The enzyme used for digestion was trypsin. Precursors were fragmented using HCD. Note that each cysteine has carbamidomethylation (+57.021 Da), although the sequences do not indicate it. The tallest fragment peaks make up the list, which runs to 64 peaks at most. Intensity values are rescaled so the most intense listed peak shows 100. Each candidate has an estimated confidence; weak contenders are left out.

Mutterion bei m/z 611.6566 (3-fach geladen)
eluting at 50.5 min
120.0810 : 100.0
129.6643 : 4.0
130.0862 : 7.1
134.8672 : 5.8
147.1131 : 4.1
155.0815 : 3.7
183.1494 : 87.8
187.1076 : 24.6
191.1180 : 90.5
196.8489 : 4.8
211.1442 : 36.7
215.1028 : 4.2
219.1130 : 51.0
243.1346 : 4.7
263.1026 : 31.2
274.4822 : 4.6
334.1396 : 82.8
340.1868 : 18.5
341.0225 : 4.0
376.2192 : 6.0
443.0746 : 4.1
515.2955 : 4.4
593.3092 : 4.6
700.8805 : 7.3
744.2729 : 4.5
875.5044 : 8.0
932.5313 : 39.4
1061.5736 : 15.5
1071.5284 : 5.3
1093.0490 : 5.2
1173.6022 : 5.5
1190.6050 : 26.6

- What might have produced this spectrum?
  AFDVPIEEGPVFRTGAK
Estimated confidence: near certain, 99%

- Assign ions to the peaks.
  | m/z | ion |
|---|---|
| 120.08 | F immonium |
| 130.09 | y1-NH3 |
| 147.11 | y1 |
| 155.08 | int GP |
| 183.15 | int PI-CO |
| 187.11 | int DV-CO |
| 191.12 | a2 |
| 211.14 | int PI |
| 215.10 | int DV |
| 219.11 | b2 |
| 243.13 | int IE |
| 263.10 | int FD |
| 334.14 | b3 |
| 340.19 | int PIE |
| 376.22 | y4 |
| 515.30 | y5-NH3 |
| 700.88 | y13++ |
| 875.50 | y8 |
| 932.53 | y9 |
| 1061.57 | y10 |

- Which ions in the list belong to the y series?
  y1, y4, y8, y9, y10 and y13.